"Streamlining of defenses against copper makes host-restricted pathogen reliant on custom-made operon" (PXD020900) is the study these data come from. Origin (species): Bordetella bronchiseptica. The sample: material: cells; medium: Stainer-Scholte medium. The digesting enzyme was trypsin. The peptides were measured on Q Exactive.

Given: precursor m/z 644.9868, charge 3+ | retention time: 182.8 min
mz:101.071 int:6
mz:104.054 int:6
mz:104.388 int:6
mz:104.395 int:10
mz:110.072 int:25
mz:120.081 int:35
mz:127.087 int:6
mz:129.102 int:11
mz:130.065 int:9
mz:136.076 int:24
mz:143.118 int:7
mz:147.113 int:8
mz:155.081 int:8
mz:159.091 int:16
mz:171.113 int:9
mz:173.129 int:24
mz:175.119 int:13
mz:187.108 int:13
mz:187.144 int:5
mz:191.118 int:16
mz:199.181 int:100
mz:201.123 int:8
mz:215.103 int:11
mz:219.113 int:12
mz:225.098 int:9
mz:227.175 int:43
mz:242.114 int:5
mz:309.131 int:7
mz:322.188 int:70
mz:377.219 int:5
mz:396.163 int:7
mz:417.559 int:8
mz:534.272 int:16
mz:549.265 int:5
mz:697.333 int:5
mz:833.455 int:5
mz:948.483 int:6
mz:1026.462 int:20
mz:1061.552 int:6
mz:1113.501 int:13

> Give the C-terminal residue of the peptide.
Arginine (R)

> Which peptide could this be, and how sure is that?
LIVWGNHSPTMYPDFR (prob. 99%)

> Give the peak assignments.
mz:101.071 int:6 n/a
mz:104.054 int:6 imm(M)
mz:104.388 int:6 n/a
mz:104.395 int:10 n/a
mz:110.072 int:25 imm(H)
mz:120.081 int:35 imm(F)
mz:127.087 int:6 n/a
mz:129.102 int:11 n/a
mz:130.065 int:9 n/a
mz:136.076 int:24 imm(Y)
mz:143.118 int:7 n/a
mz:147.113 int:8 n/a
mz:155.081 int:8 n/a
mz:159.091 int:16 imm(W)
mz:171.113 int:9 n/a
mz:173.129 int:24 n/a
mz:175.119 int:13 y1
mz:187.108 int:13 n/a
mz:187.144 int:5 n/a
mz:191.118 int:16 n/a
mz:199.181 int:100 a2
mz:201.123 int:8 n/a
mz:215.103 int:11 n/a
mz:219.113 int:12 y3^2+
mz:225.098 int:9 internal HS
mz:227.175 int:43 b2
mz:242.114 int:5 n/a
mz:309.131 int:7 internal GNH
mz:322.188 int:70 y2
mz:377.219 int:5 n/a
mz:396.163 int:7 internal GNHS
mz:417.559 int:8 n/a
mz:534.272 int:16 y4
mz:549.265 int:5 n/a
mz:697.333 int:5 y5
mz:833.455 int:5 n/a
mz:948.483 int:6 n/a
mz:1026.462 int:20 y8
mz:1061.552 int:6 n/a
mz:1113.501 int:13 y9

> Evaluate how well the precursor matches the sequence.
Taking 644.9857 as the calculated m/z, the error equals +1.7 ppm.

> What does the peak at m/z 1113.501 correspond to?
m/z 1113.501 represents y9, namely the last 9 residues (SPTMYPDFR), charge 1+.